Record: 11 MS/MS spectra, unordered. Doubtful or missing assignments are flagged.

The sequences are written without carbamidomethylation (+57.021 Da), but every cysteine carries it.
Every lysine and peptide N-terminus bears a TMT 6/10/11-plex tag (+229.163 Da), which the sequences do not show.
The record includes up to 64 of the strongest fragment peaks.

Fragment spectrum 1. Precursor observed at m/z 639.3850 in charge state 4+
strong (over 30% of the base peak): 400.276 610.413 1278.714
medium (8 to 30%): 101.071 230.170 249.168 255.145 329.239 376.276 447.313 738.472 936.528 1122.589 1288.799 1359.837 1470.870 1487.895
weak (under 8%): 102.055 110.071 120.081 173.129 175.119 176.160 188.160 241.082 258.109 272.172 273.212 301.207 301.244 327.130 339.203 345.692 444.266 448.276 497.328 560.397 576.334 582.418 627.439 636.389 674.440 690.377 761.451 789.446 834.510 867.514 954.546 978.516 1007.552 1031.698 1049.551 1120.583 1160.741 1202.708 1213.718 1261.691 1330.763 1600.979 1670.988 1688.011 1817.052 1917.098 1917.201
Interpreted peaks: 101.071 -> imm Q, 102.055 -> imm E, 230.170 -> tag ion, 258.109 -> QE internal, 301.244 -> a1+, 329.239 -> b1+, 339.203 -> PLQ internal, 376.276 -> y1+, 400.276 -> b2+, 447.313 -> y2+, 497.328 -> b3+, 560.397 -> y3+, 582.418 -> a4+, 610.413 -> b4+, 636.389 -> y7-NH3++, 674.440 -> y4+, 738.472 -> b5+, 867.514 -> b6+, 936.528 -> b7-H2O+, 954.546 -> b7+, 1031.698 -> y5+, 1160.741 -> y6+, 1288.799 -> y7+, 1359.837 -> y8+, 1470.870 -> y9-NH3+, 1487.895 -> y9+, 1600.979 -> y10+, 1670.988 -> y11-NH3+, 1688.011 -> y11+, 1817.052 -> y12+
Call: VAPLQESIQAQEKNLAK
ID confidence: very strong
Modified residues: only the fixed ones; Formula: C105[13C]12H199N26[15N]3O33; Precursor error: +0.4 ppm; Bond coverage: 16 of 16

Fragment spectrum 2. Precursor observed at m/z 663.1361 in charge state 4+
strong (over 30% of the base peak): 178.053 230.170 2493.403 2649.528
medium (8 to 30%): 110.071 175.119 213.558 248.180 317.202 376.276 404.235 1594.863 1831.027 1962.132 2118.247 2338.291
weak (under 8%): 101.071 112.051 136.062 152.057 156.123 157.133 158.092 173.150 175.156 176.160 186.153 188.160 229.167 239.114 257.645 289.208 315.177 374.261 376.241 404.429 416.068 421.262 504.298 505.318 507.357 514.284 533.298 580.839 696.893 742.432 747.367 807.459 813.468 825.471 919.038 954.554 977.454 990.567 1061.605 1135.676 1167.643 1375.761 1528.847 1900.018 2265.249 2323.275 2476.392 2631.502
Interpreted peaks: 101.071 -> imm Q, 230.170 -> tag ion, 289.208 -> a1+, 317.202 -> b1+, 376.241 -> a2+, 376.276 -> y1+, 404.235 -> b2+, 504.298 -> a3+, 505.318 -> y2+, 514.284 -> b3-H2O+, 696.893 -> y8++, 742.432 -> b5+, 813.468 -> b6+, 919.038 -> y10++, 954.554 -> y11++, 1135.676 -> y6+, 1375.761 -> y8-NH3+, 2118.247 -> y13+, 2649.528 -> parent+
Call: SSQPLASKQEKDGTEK
ID confidence: strong
Modified residues: only the fixed ones; Formula: C103[13C]16H201N25[15N]4O37; Precursor error: -0.1 ppm; Bond coverage: 9 of 15

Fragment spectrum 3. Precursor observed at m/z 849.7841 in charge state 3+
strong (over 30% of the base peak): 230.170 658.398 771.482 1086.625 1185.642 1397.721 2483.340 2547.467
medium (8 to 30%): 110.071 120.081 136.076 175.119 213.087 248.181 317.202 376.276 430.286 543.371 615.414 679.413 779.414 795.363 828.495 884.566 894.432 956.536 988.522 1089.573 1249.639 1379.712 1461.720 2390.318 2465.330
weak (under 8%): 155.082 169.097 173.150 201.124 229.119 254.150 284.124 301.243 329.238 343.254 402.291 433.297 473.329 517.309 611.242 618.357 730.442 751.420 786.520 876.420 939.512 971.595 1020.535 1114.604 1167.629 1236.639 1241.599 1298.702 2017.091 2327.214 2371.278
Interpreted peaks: 175.119 -> y1+, 230.170 -> tag ion, 284.124 -> PDA internal, 317.202 -> b1+, 402.291 -> a2+, 430.286 -> b2+, 543.371 -> b3+, 615.414 -> y3-CH4SO+, 658.398 -> b4+, 679.413 -> y3+, 730.442 -> y4-CH4SO+, 771.482 -> b5+, 884.566 -> b6+, 956.536 -> y6-CH4SO+, 971.595 -> b7+, 1020.535 -> y6+, 1086.625 -> b8+, 1114.604 -> y8-CH4SO+, 1185.642 -> y9-CH4SO+, 1249.639 -> y9+, 1298.702 -> b10+, 1397.721 -> y11-CH4SO+, 1461.720 -> y11+
Call: SLLDIISDPDAGTPEDKM(ox)R
ID confidence: very strong
Modified residues: oxidation on M18; Formula: C103[13C]8H185N25[15N]2O38S; Precursor error: +0.0 ppm; Bond coverage: 12 of 18

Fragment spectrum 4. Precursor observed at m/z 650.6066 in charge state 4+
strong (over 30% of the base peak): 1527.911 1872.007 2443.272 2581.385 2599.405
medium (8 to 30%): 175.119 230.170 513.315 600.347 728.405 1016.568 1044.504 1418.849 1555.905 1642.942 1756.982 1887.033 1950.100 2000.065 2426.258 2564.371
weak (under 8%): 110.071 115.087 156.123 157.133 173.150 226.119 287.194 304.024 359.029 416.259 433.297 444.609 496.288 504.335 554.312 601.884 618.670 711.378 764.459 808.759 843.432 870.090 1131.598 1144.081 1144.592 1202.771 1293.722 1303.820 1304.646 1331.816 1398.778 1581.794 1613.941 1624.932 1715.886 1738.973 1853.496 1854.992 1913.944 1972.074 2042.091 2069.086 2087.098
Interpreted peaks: 110.071 -> imm H, 175.119 -> y1+, 230.170 -> tag ion, 416.259 -> y3+, 444.609 -> b5+++, 496.288 -> y4-NH3+, 513.315 -> y4+, 600.347 -> y5+, 601.884 -> b4++, 711.378 -> y6-NH3+, 728.405 -> y6+, 843.432 -> y7+, 1044.504 -> y9+, 1202.771 -> b4+, 1303.820 -> a5+, 1331.816 -> b5+, 1418.849 -> b6+, 1527.911 -> a7+, 1555.905 -> b7+, 1624.932 -> b8-H2O+, 1642.942 -> b8+, 1738.973 -> b9-H2O+, 1756.982 -> b9+, 1854.992 -> b10-NH3+, 1872.007 -> b10+, 1972.074 -> a11+, 2000.065 -> b11+, 2069.086 -> b12-H2O+, 2087.098 -> b12+, 2599.405 -> parent+
Call: EKKEESHSNDQSPQIR
ID confidence: very strong
Modified residues: only the fixed ones; Formula: C101[13C]12H186N29[15N]3O37; Precursor error: +0.1 ppm; Bond coverage: 11 of 15

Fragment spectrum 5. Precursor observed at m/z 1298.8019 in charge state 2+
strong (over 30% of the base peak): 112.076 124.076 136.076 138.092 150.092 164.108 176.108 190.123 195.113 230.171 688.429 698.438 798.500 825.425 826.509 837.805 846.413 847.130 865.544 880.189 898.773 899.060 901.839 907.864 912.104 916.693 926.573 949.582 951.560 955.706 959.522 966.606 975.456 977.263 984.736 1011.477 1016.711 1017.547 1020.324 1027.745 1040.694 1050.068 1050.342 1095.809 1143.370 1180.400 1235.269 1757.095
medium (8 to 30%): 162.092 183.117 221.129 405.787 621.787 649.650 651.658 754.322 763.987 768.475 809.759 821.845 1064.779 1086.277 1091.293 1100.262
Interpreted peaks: none made
Call: none found

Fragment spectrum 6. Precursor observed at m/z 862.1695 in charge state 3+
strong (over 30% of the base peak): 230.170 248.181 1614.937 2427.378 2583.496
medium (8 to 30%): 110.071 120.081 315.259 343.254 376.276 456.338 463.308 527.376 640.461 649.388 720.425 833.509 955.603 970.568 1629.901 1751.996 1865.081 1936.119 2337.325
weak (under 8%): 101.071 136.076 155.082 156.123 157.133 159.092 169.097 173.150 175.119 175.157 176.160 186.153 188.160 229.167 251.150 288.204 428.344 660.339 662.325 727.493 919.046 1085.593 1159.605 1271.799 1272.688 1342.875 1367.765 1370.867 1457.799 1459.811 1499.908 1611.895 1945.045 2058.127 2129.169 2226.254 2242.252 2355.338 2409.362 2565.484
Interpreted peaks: none made
Call: no confident match

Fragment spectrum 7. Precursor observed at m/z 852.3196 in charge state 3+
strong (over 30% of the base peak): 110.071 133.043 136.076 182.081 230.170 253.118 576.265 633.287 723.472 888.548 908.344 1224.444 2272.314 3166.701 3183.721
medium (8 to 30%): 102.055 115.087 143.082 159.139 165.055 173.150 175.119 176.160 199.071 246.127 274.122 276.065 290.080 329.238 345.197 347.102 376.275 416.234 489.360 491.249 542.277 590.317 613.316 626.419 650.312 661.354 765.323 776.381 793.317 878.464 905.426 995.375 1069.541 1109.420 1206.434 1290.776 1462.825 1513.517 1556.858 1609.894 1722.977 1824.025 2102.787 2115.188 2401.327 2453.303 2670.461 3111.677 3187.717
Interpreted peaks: none made
Call: no peptide assigned

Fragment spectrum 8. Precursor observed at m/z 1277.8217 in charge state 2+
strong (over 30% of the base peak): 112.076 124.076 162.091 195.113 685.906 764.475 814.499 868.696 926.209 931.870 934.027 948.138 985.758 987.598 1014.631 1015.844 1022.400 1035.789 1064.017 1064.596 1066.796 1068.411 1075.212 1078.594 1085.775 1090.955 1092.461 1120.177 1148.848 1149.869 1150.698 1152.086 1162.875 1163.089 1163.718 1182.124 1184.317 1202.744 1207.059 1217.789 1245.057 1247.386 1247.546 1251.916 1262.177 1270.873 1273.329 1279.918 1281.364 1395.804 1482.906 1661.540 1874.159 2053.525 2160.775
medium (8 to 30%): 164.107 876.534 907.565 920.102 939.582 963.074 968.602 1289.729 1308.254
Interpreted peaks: none made
Call: no peptide assigned

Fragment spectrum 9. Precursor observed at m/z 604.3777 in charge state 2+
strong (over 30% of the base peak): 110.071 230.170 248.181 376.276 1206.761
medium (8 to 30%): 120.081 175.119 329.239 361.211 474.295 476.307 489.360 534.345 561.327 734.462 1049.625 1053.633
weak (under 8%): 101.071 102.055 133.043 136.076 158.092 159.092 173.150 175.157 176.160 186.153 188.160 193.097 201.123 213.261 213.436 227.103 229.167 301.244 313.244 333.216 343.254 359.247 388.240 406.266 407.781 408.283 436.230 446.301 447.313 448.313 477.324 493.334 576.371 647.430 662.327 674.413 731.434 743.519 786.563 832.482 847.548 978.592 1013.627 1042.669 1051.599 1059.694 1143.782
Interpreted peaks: 230.170 -> tag ion, 333.216 -> a1+, 359.247 -> y1-NH3+, 361.211 -> b1+, 376.276 -> y1+, 446.301 -> a2+, 474.295 -> b2+, 477.324 -> y2+, 561.327 -> b3+, 647.430 -> y4+, 731.434 -> b5+, 734.462 -> y5+, 832.482 -> b6+, 847.548 -> y6+
Call: MLSGLTK
ID confidence: very weak
Alternatives: MISGITK - very weak
Mass alone cannot separate the I and L versions.

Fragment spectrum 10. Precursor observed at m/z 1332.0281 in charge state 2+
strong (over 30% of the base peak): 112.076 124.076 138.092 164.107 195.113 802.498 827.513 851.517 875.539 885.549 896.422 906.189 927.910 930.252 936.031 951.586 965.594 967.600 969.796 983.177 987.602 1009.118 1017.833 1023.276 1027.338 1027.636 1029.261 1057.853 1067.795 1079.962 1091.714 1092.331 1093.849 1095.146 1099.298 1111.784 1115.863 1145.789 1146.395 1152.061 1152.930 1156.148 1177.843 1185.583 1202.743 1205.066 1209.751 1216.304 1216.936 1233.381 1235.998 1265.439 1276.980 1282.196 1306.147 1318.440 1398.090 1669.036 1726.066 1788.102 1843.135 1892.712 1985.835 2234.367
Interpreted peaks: none made
Call: none found

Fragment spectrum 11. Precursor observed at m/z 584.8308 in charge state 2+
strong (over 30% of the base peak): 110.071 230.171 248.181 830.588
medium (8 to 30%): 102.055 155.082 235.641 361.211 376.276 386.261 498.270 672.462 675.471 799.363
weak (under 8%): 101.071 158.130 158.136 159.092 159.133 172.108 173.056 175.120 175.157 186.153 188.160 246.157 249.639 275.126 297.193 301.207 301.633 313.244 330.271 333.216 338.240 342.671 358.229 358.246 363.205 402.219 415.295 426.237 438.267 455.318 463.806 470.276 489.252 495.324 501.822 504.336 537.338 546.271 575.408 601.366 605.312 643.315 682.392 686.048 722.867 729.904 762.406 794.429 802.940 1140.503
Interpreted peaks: none made
Call: unassigned

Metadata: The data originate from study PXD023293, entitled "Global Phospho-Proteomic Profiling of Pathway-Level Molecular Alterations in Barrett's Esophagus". The biological material was derived from Homo sapiens. Proteins were digested with trypsin. The peptides were measured on Q Exactive HF-X. Peaks come from MaxQuant's processed lists, in which most multiply charged fragments are given as 1+.